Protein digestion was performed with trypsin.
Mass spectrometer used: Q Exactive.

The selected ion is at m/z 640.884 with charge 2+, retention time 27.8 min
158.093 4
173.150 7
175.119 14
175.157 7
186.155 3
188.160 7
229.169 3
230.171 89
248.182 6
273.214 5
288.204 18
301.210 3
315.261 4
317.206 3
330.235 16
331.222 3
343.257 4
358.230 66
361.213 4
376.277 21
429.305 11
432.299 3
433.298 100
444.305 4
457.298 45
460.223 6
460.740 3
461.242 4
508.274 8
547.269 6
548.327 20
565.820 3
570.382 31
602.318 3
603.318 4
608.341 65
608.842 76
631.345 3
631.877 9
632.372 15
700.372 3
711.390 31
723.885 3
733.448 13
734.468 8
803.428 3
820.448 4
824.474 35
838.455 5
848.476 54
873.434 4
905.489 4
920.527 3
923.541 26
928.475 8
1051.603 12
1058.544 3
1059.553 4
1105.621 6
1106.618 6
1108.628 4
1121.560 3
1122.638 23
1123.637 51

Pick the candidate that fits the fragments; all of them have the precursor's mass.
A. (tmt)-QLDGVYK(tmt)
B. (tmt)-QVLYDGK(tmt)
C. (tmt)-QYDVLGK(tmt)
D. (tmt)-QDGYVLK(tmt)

B
How many b and y ions does each candidate match? 4 for A, 12 for B, 6 for C and 4 for D.

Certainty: confident, 99%
Labelled peaks:
  230.171 whole tag
  330.235 a1
  358.230 b1
  376.277 y1
  429.305 a2
  433.298 y2
  457.298 b2
  548.327 y3
  570.382 b3
  631.877 parent-H2O 2+
  632.372 parent-NH3 2+
  711.390 y4
  733.448 b4
  824.474 y5
  848.476 b5
  905.489 b6
  923.541 y6